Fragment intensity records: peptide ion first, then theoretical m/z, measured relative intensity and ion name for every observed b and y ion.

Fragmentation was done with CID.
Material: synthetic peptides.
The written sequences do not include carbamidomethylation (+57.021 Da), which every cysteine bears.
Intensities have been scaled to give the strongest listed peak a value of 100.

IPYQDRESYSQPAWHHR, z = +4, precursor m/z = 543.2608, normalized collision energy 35
175.119 2 y1
211.144 3 b2
212.444 1 y4+++
225.122 1 y3++
236.123 1 y5+++
311.160 1 y7+++
312.178 3 y2
318.162 2 y4++
340.170 1 y8+++
374.207 1 b3
387.201 1 b6++
402.207 6 y6++
423.535 1 y10+++
449.237 6 y3
451.722 7 b7++
466.236 3 y7++
466.550 3 y11+++
495.238 2 b8++
502.266 3 b4
509.752 3 y8++
518.583 6 y12+++
556.926 6 y13+++
576.770 1 b9++
591.284 1 y9++
599.612 4 y14+++
617.293 4 b5
620.286 6 b10++
620.288 6 b15+++
635.316 9 y4
665.975 5 b16+++
684.315 12 b11++
686.317 100 y16+++
699.321 1 y11++
706.353 2 y5
732.841 1 b12++
768.360 4 b13++
773.394 1 b6
777.371 1 y12++
803.406 6 y6
834.885 1 y13++
861.400 1 b14++
898.914 1 y14++
902.437 1 b7
929.929 1 b15++
931.465 1 y7
989.469 1 b8
1018.497 1 y8
1152.532 1 b9
1239.564 1 b10
1367.623 1 b11

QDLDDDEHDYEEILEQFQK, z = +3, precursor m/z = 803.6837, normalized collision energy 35
244.093 3 b2
275.171 2 y2
340.174 2 y5++
357.177 4 b3
396.716 1 y6++
422.240 12 y3
453.258 5 y7++
472.204 5 b4
484.683 2 b8++
542.197 4 b9++
550.298 25 y4
582.301 4 y9++
587.231 9 b5
623.728 7 b10++
679.341 76 y5
688.250 10 b11++
702.258 12 b6
721.346 6 y11++
752.771 22 b12++
789.875 14 y12++
792.425 100 y6
809.313 4 b13++
831.300 1 b7
854.397 10 y13++
865.855 10 b14++
905.509 23 y7
911.910 11 y14++
930.376 14 b15++
968.359 4 b8
969.424 14 y15++
994.406 12 b16++
1026.937 21 y16++
1034.552 19 y8
1083.386 26 b9
1083.479 26 y17++
1131.969 29 b18++
1163.594 6 y9
1246.449 2 b10
1326.658 4 y10
1375.492 2 b11
1441.685 2 y11
1504.535 1 b12
1617.619 1 b13

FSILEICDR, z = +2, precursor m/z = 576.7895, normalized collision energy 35
175.119 3 y1
235.108 9 b2
282.134 1 y4++
290.146 5 y2
348.192 18 b3
403.197 2 y6++
450.177 39 y3
459.739 25 y7++
461.276 22 b4
503.255 4 y8++
563.261 67 y4
590.318 11 b5
692.303 100 y5
703.403 14 b6
805.387 85 y6
863.433 5 b7
918.471 28 y7
978.460 4 b8
1005.503 10 y8

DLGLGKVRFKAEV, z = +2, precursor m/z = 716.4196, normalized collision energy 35
229.118 8 b2
247.129 1 y2
286.140 13 b3
318.166 1 y3
342.208 4 b7++
375.219 1 y6++
399.224 7 b4
420.259 1 b8++
446.261 2 y4
456.245 6 b5
488.801 2 y8++
493.793 1 b9++
517.311 9 y9++
557.840 30 b10++
573.853 8 y10++
584.340 13 b6
593.329 23 y5
593.359 23 b11++
602.364 34 y11++
657.880 64 b12++
658.906 100 y12++
683.409 15 b7
749.430 12 y6
839.510 9 b8
848.499 18 y7
976.594 7 y8
986.578 5 b9
1033.615 28 y9
1114.673 6 b10
1146.699 2 y10
1185.710 4 b11
1203.721 3 y11

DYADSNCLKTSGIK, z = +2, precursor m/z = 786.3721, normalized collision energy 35
260.197 1 y2
279.098 11 b2
317.218 5 y3
350.135 6 b3
404.250 10 y4
453.758 2 y8++
465.162 5 b4
505.298 31 y5
510.779 4 y9++
534.227 2 b9++
552.194 3 b5
554.295 57 y10++
584.751 1 b10++
611.808 33 y11++
628.267 1 b11++
633.393 23 y6
647.327 38 y12++
656.777 2 b12++
666.237 4 b6
713.319 2 b13++
728.859 100 y13++
746.477 19 y7
826.267 6 b7
906.508 22 y8
939.351 7 b8
1020.551 20 y9
1067.446 3 b9
1107.583 33 y10
1168.494 7 b10
1222.610 23 y11
1255.526 3 b11
1293.647 12 y12
1312.547 5 b12
1425.631 9 b13
1456.710 1 y13

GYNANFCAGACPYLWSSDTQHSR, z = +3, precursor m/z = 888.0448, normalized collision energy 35
262.151 1 y2
264.138 1 y4++
314.662 1 y5++
335.135 1 b3
372.175 1 y6++
399.210 2 y3
406.172 5 b4
459.207 3 y8++
520.215 2 b5
527.268 1 y4
552.247 5 y9++
608.789 1 y10++
628.316 5 y5
667.283 8 b6
738.847 26 y12++
743.343 2 y6
818.862 32 y13++
827.314 3 b7
830.375 4 y7
854.381 13 y14++
898.351 3 b8
917.407 9 y8
918.410 53 y16++
955.373 1 b9
998.425 100 y17++
1026.410 3 b10
1071.960 65 y18++
1103.486 9 y9
1128.981 61 y19++
1164.500 23 y20++
1186.440 3 b11
1200.992 1 b21++
1216.571 2 y10
1221.521 2 y21++
1244.508 1 b22++
1283.493 1 b12
1303.053 1 y22++
1379.634 1 y11
1446.557 1 b13
1476.687 2 y12
1559.641 2 b14
1636.717 1 y13
1745.720 1 b15
1832.752 1 b16

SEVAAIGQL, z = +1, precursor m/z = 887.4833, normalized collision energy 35
260.160 1 y2
316.150 5 b3
317.182 2 y3
387.187 4 b4
430.266 24 y4
458.225 31 b5
501.303 19 y5
571.309 100 b6
572.340 18 y6
628.330 29 b7
671.409 11 y7
756.389 89 b8
800.451 1 y8

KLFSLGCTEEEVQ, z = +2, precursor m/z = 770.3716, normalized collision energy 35
242.186 3 b2
246.145 3 y2
375.187 3 y3
389.255 11 b3
454.239 3 b8++
476.287 10 b4
504.230 3 y4
583.282 6 b10++
589.371 33 b5
633.273 16 y5
646.392 9 b6
647.803 30 b11++
697.337 100 b12++
734.320 25 y6
806.423 16 b7
894.351 7 y7
907.471 10 b8
951.372 16 y8
1036.513 14 b9
1064.456 7 y9
1151.489 11 y10
1165.556 13 b10
1294.598 25 b11
1298.557 4 y11
1393.667 42 b12
1411.641 1 y12

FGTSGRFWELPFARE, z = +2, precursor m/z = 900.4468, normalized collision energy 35
304.162 1 y2
306.145 1 b3
375.199 3 y3
377.188 1 b7++
393.177 1 b4
431.227 2 y7++
450.198 1 b5
470.227 1 b8++
522.267 3 y4
524.267 1 y8++
534.749 1 b9++
591.291 1 b10++
606.299 12 b6
619.320 39 y5
639.817 2 b11++
675.851 2 y10++
704.362 5 y11++
713.351 2 b12++
732.404 87 y6
747.878 4 y12++
748.870 4 b13++
753.368 7 b7
798.402 5 y13++
826.913 32 y14++
826.920 32 b14++
861.446 14 y7
939.447 9 b8
1047.526 25 y8
1068.490 100 b9
1181.574 49 b10
1194.594 33 y9
1278.627 1 b11
1350.695 1 y10
1407.717 1 y11
1425.695 6 b12
1494.749 1 y12
1496.732 7 b13
1652.818 1 y14
1652.833 1 b14